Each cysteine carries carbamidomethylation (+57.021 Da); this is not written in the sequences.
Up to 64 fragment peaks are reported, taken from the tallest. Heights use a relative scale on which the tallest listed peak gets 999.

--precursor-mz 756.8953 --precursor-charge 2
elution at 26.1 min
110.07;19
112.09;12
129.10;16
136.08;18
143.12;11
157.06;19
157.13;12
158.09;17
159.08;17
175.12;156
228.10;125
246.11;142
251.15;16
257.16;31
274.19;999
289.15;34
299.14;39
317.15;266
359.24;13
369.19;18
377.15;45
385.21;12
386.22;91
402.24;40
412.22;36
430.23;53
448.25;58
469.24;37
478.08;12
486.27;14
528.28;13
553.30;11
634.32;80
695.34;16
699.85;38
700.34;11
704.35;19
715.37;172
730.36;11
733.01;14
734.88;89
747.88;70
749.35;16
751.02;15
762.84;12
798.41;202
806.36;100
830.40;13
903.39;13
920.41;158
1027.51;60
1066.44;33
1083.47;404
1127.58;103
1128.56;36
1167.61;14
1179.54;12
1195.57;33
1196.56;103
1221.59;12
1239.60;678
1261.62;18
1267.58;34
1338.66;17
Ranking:
  TGARPSIDTGAPDVR, very strong
Modifications: none; Molecular formula: C62H105N21O23; Mass error: +4.5 ppm; Bond coverage: 7 of 14; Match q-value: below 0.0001; Order not fixed by the main ion series: T1-G2, A3-R4, P5-I7, T9-A11, P12-D13
Labelled peaks:
immonium R-NH3: 112.09
y1-NH3: 158.09
b2: 159.08
y1: 175.12
y2-NH3: 257.16
y2: 274.19
b4-NH3: 369.19
b4: 386.22
y4-NH3: 469.24
y4: 486.27
y7: 715.37
precursor-H2O(2+): 747.88
b8: 798.41
y8: 830.40
b11: 1027.51
y11: 1127.58
b13-H2O: 1221.59
b13: 1239.60
b14: 1338.66

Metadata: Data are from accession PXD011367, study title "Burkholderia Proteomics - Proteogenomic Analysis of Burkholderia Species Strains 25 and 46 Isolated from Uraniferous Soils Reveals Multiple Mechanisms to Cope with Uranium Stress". The sample was sourced from Burkholderia sp. H5.7(2011). Conditions of this sample: strain: SRS-46; genome: SAMN08567954; material: cells; treatment: untreated (no uranium); dose: 0 µM uranium; time: 1 day; medium: 4 M medium with 0.04% yeast extract. Protease used: trypsin. The spectra were recorded on Q Exactive.